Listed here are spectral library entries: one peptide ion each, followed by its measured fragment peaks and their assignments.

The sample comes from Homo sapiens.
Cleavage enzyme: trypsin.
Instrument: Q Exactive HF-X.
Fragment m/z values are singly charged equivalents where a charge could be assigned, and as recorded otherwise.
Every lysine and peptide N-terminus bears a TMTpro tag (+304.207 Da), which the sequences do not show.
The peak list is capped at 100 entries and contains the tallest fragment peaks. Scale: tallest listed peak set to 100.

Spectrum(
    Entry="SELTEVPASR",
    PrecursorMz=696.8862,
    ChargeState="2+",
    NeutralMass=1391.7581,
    peaks=[(110.072, 3), (112.087, 5, "Imm-R-NH3"), (115.087, 2), (116.071, 3), (141.102, 5), (157.108, 2, "y1-H2O"), (158.093, 7, "y1-NH3"), (169.097, 8), (173.150, 1), (175.119, 33, "y1"), (197.129, 3), (202.119, 3), (209.467, 3), (209.475, 1), (230.170, 11), (231.098, 2), (232.177, 3), (233.180, 4), (245.124, 7, "y2-NH3"), (255.145, 2), (256.129, 5, "PAS internal"), (262.151, 4, "y2"), (273.156, 3), (288.203, 5), (305.214, 7, "intact tag"), (316.162, 3, "y3-NH3"), (323.225, 3), (326.171, 2, "EVP internal"), (330.166, 2, "TEV internal"), (333.189, 2, "y3"), (344.182, 2, "ELT internal"), (364.252, 2, "a1"), (370.209, 5), (392.246, 7, "b1"), (395.204, 2), (396.187, 2), (403.231, 2), (412.231, 1, "y4-H2O"), (413.215, 22, "y4-NH3"), (414.279, 1), (420.242, 3), (430.241, 32, "y4"), (442.273, 2), (451.319, 2), (455.213, 1), (469.278, 2), (493.295, 3, "a2"), (499.295, 6), (511.299, 3, "y5-H2O"), (512.282, 3, "y5-NH3"), (521.289, 11, "b2"), (529.310, 43, "y5"), (548.373, 4), (570.369, 5), (598.363, 8), (606.379, 2, "a3"), (634.375, 9, "b3"), (658.352, 5, "y6"), (687.900, 2), (707.340, 2), (709.348, 1), (717.411, 8, "b4-H2O"), (719.444, 1), (735.422, 8, "b4"), (759.400, 6, "y7"), (776.403, 2), (780.421, 1), (784.383, 1), (787.395, 2), (790.406, 1), (803.397, 1), (806.408, 2), (808.416, 2), (836.470, 4, "a5"), (846.453, 6, "b5-H2O"), (864.464, 29, "b5"), (872.484, 17, "y8"), (935.538, 2, "a6"), (963.533, 11, "b6"), (1001.527, 6, "y9"), (1088.560, 5), (1145.582, 4), (1160.595, 2), (1163.604, 8), (1188.602, 2), (1190.613, 4), (1193.622, 4), (1199.613, 2), (1202.618, 2), (1214.611, 15), (1218.621, 35), (1232.631, 72), (1234.640, 55), (1236.646, 100), (1248.721, 1), (1262.635, 11), (1265.646, 4), (1374.758, 3), (1392.766, 53, "prec"), (1563.905, 1)]
)
Probability correct: 0.99

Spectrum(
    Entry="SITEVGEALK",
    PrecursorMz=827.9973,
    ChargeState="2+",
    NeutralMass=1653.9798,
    peaks=[(110.072, 10), (120.081, 3), (173.150, 5), (175.119, 7), (175.156, 3), (178.166, 2), (179.171, 5), (179.176, 2), (187.072, 3, "GE internal"), (201.123, 2), (209.318, 2), (209.326, 9), (222.157, 2), (230.170, 48), (231.098, 2, "TE internal"), (232.177, 11), (233.180, 16), (233.187, 3), (248.194, 3), (258.109, 5, "GEA internal"), (300.439, 3), (300.453, 2), (305.214, 35, "intact tag"), (323.225, 24), (348.257, 2), (362.237, 3), (364.252, 7, "a1"), (374.237, 4), (376.252, 2), (388.288, 12), (392.247, 48, "b1"), (417.749, 2), (418.300, 3), (450.318, 3), (451.321, 91, "y1"), (477.337, 11, "a2"), (487.321, 8, "b2-H2O"), (505.332, 28, "b2"), (517.299, 3), (562.353, 3), (564.405, 30, "y2"), (566.348, 27), (578.385, 3, "a3"), (588.369, 4, "b3-H2O"), (592.342, 2), (606.380, 24, "b3"), (635.377, 2), (635.442, 35, "y3"), (660.369, 3), (661.368, 3), (691.399, 3), (707.427, 12, "a4"), (710.369, 2), (717.343, 4), (717.410, 8, "b4-H2O"), (727.398, 2), (735.423, 76, "b4"), (744.414, 2), (746.474, 2, "y4-H2O"), (760.437, 2), (764.487, 10, "y4"), (766.460, 2), (781.406, 3), (800.955, 2), (803.497, 2, "y5-H2O"), (806.498, 9, "a5"), (814.959, 3), (821.506, 53, "y5"), (834.491, 46, "b5"), (864.443, 2), (882.455, 4), (891.513, 17, "b6"), (920.576, 26, "y6"), (992.562, 7, "a7"), (995.539, 3), (1002.543, 2, "b7-H2O"), (1020.555, 46, "b7"), (1031.608, 3, "y7-H2O"), (1049.620, 9, "y7"), (1063.600, 3, "a8"), (1073.582, 3, "b8-H2O"), (1091.592, 44, "b8"), (1150.666, 17, "y8"), (1176.676, 2, "a9"), (1189.644, 2), (1204.678, 25, "b9"), (1263.750, 6, "y9"), (1342.727, 2), (1350.783, 8), (1421.825, 3), (1425.830, 7), (1474.847, 4), (1476.836, 8), (1480.854, 9), (1493.854, 75), (1498.866, 89), (1515.823, 5), (1636.977, 7), (1654.992, 100, "prec"), (1737.973, 5)]
)
Probability correct: 0.99

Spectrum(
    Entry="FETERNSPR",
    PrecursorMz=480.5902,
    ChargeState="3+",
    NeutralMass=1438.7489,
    peaks=[(110.072, 100), (112.087, 21, "Imm-R-NH3"), (115.053, 7), (115.087, 9), (120.069, 9), (120.081, 29, "Imm-F"), (143.118, 5), (144.079, 6), (148.086, 5), (150.099, 5), (150.517, 4), (157.109, 7, "y1-H2O"), (158.093, 10, "y1-NH3"), (167.082, 7), (173.129, 5), (175.119, 50, "y1"), (180.970, 4), (186.908, 4), (215.640, 5), (230.170, 13), (255.145, 19, "y2-NH3"), (272.172, 15, "y2"), (293.617, 4), (300.450, 16), (305.215, 20, "intact tag"), (307.036, 5), (312.178, 5), (315.178, 9, "y5++"), (322.241, 9), (323.225, 26), (341.205, 6), (359.204, 14, "y3"), (418.220, 5), (434.743, 5), (451.321, 27), (452.283, 18, "b1"), (456.220, 8, "y4-NH3"), (457.730, 5), (473.247, 14, "y4"), (527.014, 5), (548.373, 5), (550.390, 10), (568.779, 5), (570.804, 8), (581.296, 6), (581.325, 21, "b2"), (584.799, 8, "b7++"), (587.325, 7), (612.321, 9, "y5-NH3"), (621.312, 7), (634.311, 10), (640.357, 5), (641.820, 20), (656.818, 8), (741.365, 8, "y6-NH3"), (781.312, 6), (796.676, 5), (842.410, 16, "y7-NH3"), (859.438, 25, "y7"), (928.449, 8), (935.426, 4), (971.454, 26, "y8-NH3"), (1064.450, 5), (1109.506, 5), (1128.535, 6), (1261.591, 33), (1264.603, 12), (1278.618, 60), (1284.636, 39), (1343.602, 5), (1405.252, 5), (1439.758, 51, "prec")]
)
Probability correct: 0.99

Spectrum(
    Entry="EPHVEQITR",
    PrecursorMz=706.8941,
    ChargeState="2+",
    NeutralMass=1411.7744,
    peaks=[(110.071, 3, "Imm-H"), (112.087, 2, "Imm-R-NH3"), (115.087, 1), (116.071, 1), (158.093, 3, "y1-NH3"), (159.100, 2), (166.061, 2), (175.119, 17, "y1"), (207.124, 3, "PH-CO internal"), (209.522, 5), (230.170, 5), (232.176, 1), (233.180, 2), (235.119, 13, "PH internal"), (237.134, 1, "HV internal"), (246.156, 2), (248.193, 1), (259.141, 3, "y2-NH3"), (276.167, 3, "y2"), (300.446, 2), (305.214, 5, "intact tag"), (320.691, 4), (323.225, 2), (334.187, 4, "PHV internal"), (346.151, 2), (357.177, 2, "VEQ internal"), (384.222, 4, "b4++"), (389.250, 2, "y3"), (394.172, 1), (406.262, 10, "a1"), (420.218, 1), (434.258, 32, "b1"), (434.746, 2), (441.744, 2, "y7++"), (457.255, 3), (463.230, 5, "PHVE internal"), (480.257, 2), (494.236, 1, "HVEQ internal"), (499.299, 1, "y4-H2O"), (500.282, 1, "y4-NH3"), (517.310, 15, "y4"), (531.310, 2, "b2"), (563.295, 1), (569.315, 2, "b7++"), (588.819, 2), (591.290, 6, "PHVEQ internal"), (606.300, 1), (610.833, 1, "b8-H2O++"), (612.319, 2), (640.375, 2, "a3"), (646.351, 5, "y5"), (668.369, 19, "b3"), (697.890, 2, "prec-H2O++"), (704.374, 7, "PHVEQI internal"), (739.443, 2, "a4"), (745.421, 7, "y6"), (767.440, 3, "b4"), (787.411, 1), (805.433, 2), (823.431, 1), (869.421, 1), (876.477, 2), (882.479, 4, "y7"), (896.481, 12, "b5"), (919.501, 4), (961.523, 1, "y8-H2O"), (962.507, 8, "y8-NH3"), (976.487, 1), (979.533, 73, "y8"), (996.544, 3, "a6"), (1004.534, 1), (1021.562, 1), (1024.540, 15, "b6"), (1078.534, 1), (1108.573, 2), (1180.610, 5), (1183.618, 3), (1191.609, 2), (1207.624, 2), (1234.623, 12), (1239.639, 17), (1247.668, 3), (1251.645, 79), (1256.661, 100), (1281.649, 12)]
)
Probability correct: 0.99